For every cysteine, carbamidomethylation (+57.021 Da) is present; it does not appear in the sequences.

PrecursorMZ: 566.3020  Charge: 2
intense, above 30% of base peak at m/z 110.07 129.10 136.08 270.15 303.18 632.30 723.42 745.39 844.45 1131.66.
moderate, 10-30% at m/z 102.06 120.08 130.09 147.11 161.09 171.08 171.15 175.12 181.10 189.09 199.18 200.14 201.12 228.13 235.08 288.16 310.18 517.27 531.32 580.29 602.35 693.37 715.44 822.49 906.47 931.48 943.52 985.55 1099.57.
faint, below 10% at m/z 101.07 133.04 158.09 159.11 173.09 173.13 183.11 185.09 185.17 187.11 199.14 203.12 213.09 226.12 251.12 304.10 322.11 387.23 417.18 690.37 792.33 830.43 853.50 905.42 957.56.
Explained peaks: 101.07 immonium Q, 158.09 y1-NH3, 161.09 a2, 171.08 b2-H2O, 175.12 y1, 189.09 b2, 270.15 b3-H2O, 288.16 b3, 303.18 y2, 387.23 b4, 517.27 y4, 632.30 y5, 745.39 y6, 844.45 y7, 943.52 y8
Hits:
* TSVVLDVDQR, secure, 99%
Modified residues: none | Monoisotopic mass: 1130.5932 Da | Mass error: -3.3 ppm | Share of listed intensity explained: 38% | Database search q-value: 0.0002 | Precursor neutral mass: 1130.589 Da | Order taken from the database: T1-S2, V7-D8

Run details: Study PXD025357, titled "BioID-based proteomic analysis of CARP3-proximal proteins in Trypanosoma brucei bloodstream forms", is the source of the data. In terms of species, the sample is from Trypanosoma brucei. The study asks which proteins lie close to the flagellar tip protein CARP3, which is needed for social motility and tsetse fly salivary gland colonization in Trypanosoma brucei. The sample: material: cells; time: bloodstream form. enzyme=trypsin. The instrument was Q Exactive. Note that fragments of known charge are reported as if singly charged.